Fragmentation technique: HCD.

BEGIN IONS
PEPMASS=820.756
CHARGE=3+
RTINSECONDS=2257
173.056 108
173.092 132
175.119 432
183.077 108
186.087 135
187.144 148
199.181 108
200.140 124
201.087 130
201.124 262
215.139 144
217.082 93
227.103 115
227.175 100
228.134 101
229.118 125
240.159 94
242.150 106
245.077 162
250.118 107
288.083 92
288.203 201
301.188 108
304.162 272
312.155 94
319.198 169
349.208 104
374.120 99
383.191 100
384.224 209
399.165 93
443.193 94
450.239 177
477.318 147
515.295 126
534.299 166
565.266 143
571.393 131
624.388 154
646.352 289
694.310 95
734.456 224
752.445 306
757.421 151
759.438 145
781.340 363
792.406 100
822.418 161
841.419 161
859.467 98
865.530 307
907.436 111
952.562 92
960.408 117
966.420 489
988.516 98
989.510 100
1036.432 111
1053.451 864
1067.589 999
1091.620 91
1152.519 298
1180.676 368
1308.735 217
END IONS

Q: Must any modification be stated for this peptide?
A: No modification to report.

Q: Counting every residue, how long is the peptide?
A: Peptide length = 22 residues.

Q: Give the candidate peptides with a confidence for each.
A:
1. IILHFQISDIQVSGQSEDMTAK: 99%

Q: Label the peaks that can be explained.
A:
m/z 173.092: internal-TA
m/z 186.087: internal-GQ
m/z 199.181: a2
m/z 200.140: y2-18
m/z 201.124: y2-17
m/z 217.082: internal-SE
m/z 227.175: b2
m/z 228.134: internal-QV
m/z 229.118: internal-DI
m/z 242.150: internal-QI
m/z 245.077: internal-ED
m/z 301.188: y3-18
m/z 319.198: y3
m/z 450.239: y4
m/z 477.318: b4
m/z 534.299: b9(2+)
m/z 565.266: y5
m/z 624.388: b5
m/z 646.352: b11-17(2+)
m/z 694.310: y6
m/z 752.445: b6
m/z 781.340: y7
m/z 865.530: b7
m/z 952.562: b8
m/z 966.420: y9
m/z 1036.432: y10-17
m/z 1053.451: y10
m/z 1067.589: b9
m/z 1152.519: y11
m/z 1180.676: b10
m/z 1308.735: b11

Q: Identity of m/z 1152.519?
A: m/z 1152.519 = y11; the last 11 residues (VSGQSEDMTAK), charge 1+.

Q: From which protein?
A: Plectin (PLEC, Q15149), residues 277 to 298.